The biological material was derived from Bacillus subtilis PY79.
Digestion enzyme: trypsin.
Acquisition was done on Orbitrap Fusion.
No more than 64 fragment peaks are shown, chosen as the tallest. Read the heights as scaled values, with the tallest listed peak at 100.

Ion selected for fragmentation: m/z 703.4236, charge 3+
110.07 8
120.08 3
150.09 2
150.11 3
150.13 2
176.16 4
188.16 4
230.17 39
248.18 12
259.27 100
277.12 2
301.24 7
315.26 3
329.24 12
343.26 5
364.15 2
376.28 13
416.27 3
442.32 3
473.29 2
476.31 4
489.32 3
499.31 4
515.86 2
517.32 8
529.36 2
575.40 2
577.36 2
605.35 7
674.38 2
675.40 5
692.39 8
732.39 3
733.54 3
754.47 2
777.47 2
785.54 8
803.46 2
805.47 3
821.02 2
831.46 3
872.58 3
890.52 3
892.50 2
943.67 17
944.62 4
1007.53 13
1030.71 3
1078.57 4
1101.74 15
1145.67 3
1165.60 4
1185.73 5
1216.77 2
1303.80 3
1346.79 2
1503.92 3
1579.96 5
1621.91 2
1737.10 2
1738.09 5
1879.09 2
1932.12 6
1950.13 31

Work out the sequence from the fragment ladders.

The precursor has m/z 703.4236 and charge 3+, which gives a neutral mass of 2107.249 Da.

y series, C-terminal end first, starting from the mass of water plus a proton (19.018):
y1 376.28: +357.26 = K(+229.16)
y2 733.54: +357.26 = K(+229.16)
y4 943.67: +210.13 = a gap that fits L/I + P (order open)
y5 1030.71: +87.04 = S
y6 1101.74: +71.03 = A
y7 1216.77: +115.03 = D
y8 1303.80: +87.03 = S
y10 1503.92: +200.12 = a gap that fits L/I + S, or T + V (order open)
Subtracting the last y ion from MH+: 604.34 = residues not identified by this step

b ions: N-terminus first, starting mass one proton (1.007):
b1 329.24: +328.23 = V with the terminal +229.16
b2 476.31: +147.07 = F
b3 605.35: +129.04 = E
b4 692.39: +87.04 = S
b5 805.47: +113.08 = L/I
b6 892.50: +87.03 = S
b7 1007.53: +115.03 = D
b8 1078.57: +71.04 = A
b9 1165.60: +87.03 = S

Partial sequence: [+229.1629]-VFESLSDAS<gap 210.13>K[+229.1629]K[+229.1629]. I and L are not distinguished.

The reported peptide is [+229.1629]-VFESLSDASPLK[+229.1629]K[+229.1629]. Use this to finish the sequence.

- PL: calculated 210.137, observed 210.13
Its calculated mass is 2107.250 Da, and the precursor gives 2107.249.

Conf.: 99%
Identified fragments:
120.08  imm(F)
230.17  tag ion
301.24  a1
329.24  b1
364.15  int FES
376.28  y1
476.31  b2
515.86  y5++
577.36  a3
605.35  b3
674.38  b4-H2O
692.39  b4
733.54  y2
777.47  a5
805.47  b5
890.52  y12++
892.50  b6
943.67  y4
1007.53  b7
1030.71  y5
1078.57  b8
1101.74  y6
1165.60  b9
1216.77  y7
1303.80  y8
1503.92  y10